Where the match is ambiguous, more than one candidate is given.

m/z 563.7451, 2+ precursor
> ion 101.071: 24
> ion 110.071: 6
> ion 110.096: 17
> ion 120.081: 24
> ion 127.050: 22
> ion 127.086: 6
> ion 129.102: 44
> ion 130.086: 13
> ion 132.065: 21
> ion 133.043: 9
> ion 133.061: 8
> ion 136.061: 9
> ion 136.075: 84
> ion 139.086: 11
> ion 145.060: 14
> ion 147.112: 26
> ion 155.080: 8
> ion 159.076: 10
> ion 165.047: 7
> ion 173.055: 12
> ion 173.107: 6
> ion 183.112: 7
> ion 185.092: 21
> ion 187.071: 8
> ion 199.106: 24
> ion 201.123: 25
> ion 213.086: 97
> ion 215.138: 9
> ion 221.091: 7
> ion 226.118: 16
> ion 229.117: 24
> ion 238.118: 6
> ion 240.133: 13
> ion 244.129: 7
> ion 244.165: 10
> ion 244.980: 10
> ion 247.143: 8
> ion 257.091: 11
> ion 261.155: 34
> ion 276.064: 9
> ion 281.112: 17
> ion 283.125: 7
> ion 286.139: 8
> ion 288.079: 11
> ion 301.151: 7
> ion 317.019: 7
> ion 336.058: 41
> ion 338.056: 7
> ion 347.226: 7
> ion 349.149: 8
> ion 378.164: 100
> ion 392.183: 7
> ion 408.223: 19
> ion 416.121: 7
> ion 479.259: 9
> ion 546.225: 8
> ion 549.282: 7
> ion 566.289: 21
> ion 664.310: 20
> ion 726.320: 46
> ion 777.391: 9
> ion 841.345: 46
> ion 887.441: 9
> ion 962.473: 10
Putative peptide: GDLDC(cam)SAFNK
Assignment confidence: 0.99
Elemental formula: C46H71N13O18S | Monoisotopic mass: 1125.4761 Da | Matched intensity: 28% | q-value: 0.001 | Protein: Ecm33 protein (DASC09_057350, A0AAV5QUL4) | Termini: one end was not made by the enzyme | Order taken from the database: G1-D2
Peak annotations:
> ion 101.071: 24 (?)
> ion 110.071: 6 (?)
> ion 110.096: 17 (?)
> ion 120.081: 24 (Imm-F)
> ion 127.050: 22 (?)
> ion 127.086: 6 (?)
> ion 129.102: 44 (y1-H2O)
> ion 130.086: 13 (y1-NH3)
> ion 132.065: 21 (?)
> ion 133.043: 9 (Imm-C(cam))
> ion 133.061: 8 (?)
> ion 136.061: 9 (?)
> ion 136.075: 84 (?)
> ion 139.086: 11 (?)
> ion 145.060: 14 (a2)
> ion 147.112: 26 (y1)
> ion 155.080: 8 (?)
> ion 159.076: 10 (?)
> ion 165.047: 7 (?)
> ion 173.055: 12 (b2)
> ion 173.107: 6 (?)
> ion 183.112: 7 (?)
> ion 185.092: 21 (?)
> ion 187.071: 8 (?)
> ion 199.106: 24 (?)
> ion 201.123: 25 (?)
> ion 213.086: 97 (?)
> ion 215.138: 9 (?)
> ion 221.091: 7 (?)
> ion 226.118: 16 (?)
> ion 229.117: 24 (?)
> ion 238.118: 6 (?)
> ion 240.133: 13 (?)
> ion 244.129: 7 (y2-NH3)
> ion 244.165: 10 (?)
> ion 244.980: 10 (?)
> ion 247.143: 8 (?)
> ion 257.091: 11 (?)
> ion 261.155: 34 (y2)
> ion 276.064: 9 (?)
> ion 281.112: 17 (?)
> ion 283.125: 7 (?)
> ion 286.139: 8 (b3)
> ion 288.079: 11 (?)
> ion 301.151: 7 (?)
> ion 317.019: 7 (?)
> ion 336.058: 41 (?)
> ion 338.056: 7 (?)
> ion 347.226: 7 (?)
> ion 349.149: 8 (?)
> ion 378.164: 100 (?)
> ion 392.183: 7 (?)
> ion 408.223: 19 (y3)
> ion 416.121: 7 (?)
> ion 479.259: 9 (y4)
> ion 546.225: 8 (?)
> ion 549.282: 7 (?)
> ion 566.289: 21 (y5)
> ion 664.310: 20 (?)
> ion 726.320: 46 (y6)
> ion 777.391: 9 (?)
> ion 841.345: 46 (y7)
> ion 887.441: 9 (?)
> ion 962.473: 10 (?)

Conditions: Source organism: Saccharomycopsis capsularis. Proteins were subjected to digestion with trypsin. Which instrument? Q Exactive. Where isotope peaks gave a fragment's charge, it was converted to its singly charged m/z.